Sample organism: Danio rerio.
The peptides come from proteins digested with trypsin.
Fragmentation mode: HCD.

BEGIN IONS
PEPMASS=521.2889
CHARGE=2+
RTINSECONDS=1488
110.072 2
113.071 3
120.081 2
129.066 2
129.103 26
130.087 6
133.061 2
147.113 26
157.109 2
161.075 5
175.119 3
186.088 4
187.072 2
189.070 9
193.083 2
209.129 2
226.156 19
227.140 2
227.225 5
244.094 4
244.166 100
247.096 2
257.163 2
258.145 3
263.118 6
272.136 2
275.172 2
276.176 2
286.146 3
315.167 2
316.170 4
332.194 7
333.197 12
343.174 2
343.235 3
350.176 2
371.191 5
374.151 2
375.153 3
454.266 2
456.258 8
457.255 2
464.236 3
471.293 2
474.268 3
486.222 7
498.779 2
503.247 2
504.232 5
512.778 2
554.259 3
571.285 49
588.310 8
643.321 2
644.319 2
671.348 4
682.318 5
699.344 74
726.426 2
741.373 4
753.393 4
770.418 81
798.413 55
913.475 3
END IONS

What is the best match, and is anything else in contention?
RDAIDQVPK, confident, 99%

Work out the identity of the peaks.
129.10 y1-H2O | 130.09 y1-NH3 | 147.11 y1 | 187.07 int. DA | 226.16 y2-H2O | 227.14 y2-NH3 | 244.09 int. DQ | 244.17 y2 | 272.14 b2 | 286.15 b5++ | 343.17 b3 | 343.24 y3 | 350.18 b6++ | 454.27 y4-NH3 | 456.26 b4 | 471.29 y4 | 512.78 prec-NH3++ | 554.26 b5-NH3 | 571.29 b5 | 671.35 a6 | 682.32 b6-NH3 | 699.34 b6 | 770.42 a7 | 798.41 b7